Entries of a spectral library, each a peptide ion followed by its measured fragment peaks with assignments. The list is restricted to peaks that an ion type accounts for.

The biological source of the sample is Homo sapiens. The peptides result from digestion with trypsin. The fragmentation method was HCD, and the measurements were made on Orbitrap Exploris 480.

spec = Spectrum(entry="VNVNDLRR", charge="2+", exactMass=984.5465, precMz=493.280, peak_mz=[158.093,175.119,186.124,197.092,214.119,280.170,313.186,314.195,337.190,386.725,427.280,435.232,443.746,444.305,484.275,484.767,559.331,655.361,656.347,673.373,754.434,755.416,772.439,783.447,811.441,869.459,886.488], int=[45,845,318,183,999,46,86,64,74,233,123,176,554,199,73,270,60,82,438,142,62,356,110,59,202,351,65], assignment=["y1-NH3","y1","a2","b2-NH3","b2","y4++","b3","y2-NH3","y5++","y6++","y3-NH3","y7-NH3++","y7++","y3","p-H2O++","p-NH3++","y4","y5-H2O","y5-NH3","y5","y6-H2O","y6-NH3","y6","a7","b7","y7-NH3","y7"])
How sure: 99%